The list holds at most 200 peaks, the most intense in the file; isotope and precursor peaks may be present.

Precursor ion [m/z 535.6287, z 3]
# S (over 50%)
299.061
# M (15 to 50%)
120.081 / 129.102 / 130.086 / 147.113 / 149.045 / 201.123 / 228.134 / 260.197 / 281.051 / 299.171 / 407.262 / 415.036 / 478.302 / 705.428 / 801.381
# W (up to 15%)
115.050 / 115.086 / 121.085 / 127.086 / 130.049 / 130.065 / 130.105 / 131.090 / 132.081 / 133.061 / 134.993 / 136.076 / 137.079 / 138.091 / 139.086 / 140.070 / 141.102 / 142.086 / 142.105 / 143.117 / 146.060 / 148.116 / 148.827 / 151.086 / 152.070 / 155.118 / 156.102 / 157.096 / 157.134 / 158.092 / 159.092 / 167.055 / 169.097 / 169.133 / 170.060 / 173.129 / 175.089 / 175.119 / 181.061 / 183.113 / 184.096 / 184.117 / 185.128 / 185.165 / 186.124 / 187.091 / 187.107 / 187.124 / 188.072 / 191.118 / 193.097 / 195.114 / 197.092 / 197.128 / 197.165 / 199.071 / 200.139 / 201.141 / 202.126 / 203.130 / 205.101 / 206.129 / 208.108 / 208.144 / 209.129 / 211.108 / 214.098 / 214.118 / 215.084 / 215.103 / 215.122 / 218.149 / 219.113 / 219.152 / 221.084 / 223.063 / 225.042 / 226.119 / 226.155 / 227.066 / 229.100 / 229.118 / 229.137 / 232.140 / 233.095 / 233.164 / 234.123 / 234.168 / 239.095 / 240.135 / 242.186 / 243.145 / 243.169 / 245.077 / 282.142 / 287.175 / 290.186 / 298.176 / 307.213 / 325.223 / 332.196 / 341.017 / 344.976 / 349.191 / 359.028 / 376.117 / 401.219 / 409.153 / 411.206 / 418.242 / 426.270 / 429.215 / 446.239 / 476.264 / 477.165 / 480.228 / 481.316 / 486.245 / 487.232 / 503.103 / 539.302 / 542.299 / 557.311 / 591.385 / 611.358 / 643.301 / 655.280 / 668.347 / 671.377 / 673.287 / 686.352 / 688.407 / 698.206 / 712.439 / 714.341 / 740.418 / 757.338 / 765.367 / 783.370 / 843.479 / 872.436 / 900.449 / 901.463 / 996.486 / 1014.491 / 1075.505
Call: KPVTMEDVNLAFIK, near certain, 99%
Modifications: none
Elemental formula: C73H121N17O21S
Theoretical neutral mass: 1603.8644 Da
Error: -0.1 ppm
Cleavages seen: 12 of 13
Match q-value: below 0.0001
Protein match: Glyceraldehyde-3-phosphate dehydrogenase (gap, A0A0B6AI40)
Taxon: Priestia megaterium
Precursor neutral mass: 1603.864 Da
Fragment ions:
- 147.113: y1 +K
- 260.197: y2 +I
- 407.262: y3 +F
- 478.302: y4 +A
- 591.385: y5 +L
- 705.428: y6 +N
- 226.155: b2 +KP
- 325.223: b3 +V
- 426.270: b4 +T
- 557.311: b5 +M
- 686.352: b6 +E
- 801.381: b7 +D
- 900.449: b8 +V
- 1014.491: b9 +N
- 129.102: y1-H2O
- 130.086: y1-NH3
- 242.186: y2-H2O
- 243.169: y2-NH3
- 688.407: y6-NH3
- 208.144: b2-H2O
- 209.129: b2-NH3
- 307.213: b3-H2O
- 539.302: b5-H2O
- 668.347: b6-H2O
- 783.370: b7-H2O
- 996.486: b9-H2O
- 298.176: int. PVT
- 299.171: int. NLA
- 332.196: int. LAF
- 376.117: int. MED
- 429.215: int. PVTM
- 446.239: int. NLAF
- 477.165: int. TMED
- 673.287: int. PVTMED
- 120.081: imm. F
- 121.085: imm. F isotope
- 131.090: y1-NH3 isotope
- 148.116: y1 isotope

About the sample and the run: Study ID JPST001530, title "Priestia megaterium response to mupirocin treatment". Taxonomy: Priestia megaterium NBRC 15308 = ATCC 14581. Recorded for this sample: strain: NBRC 15308 (ATCC 14581). The protease here was trypsin. Mass spectrometer: Q Exactive.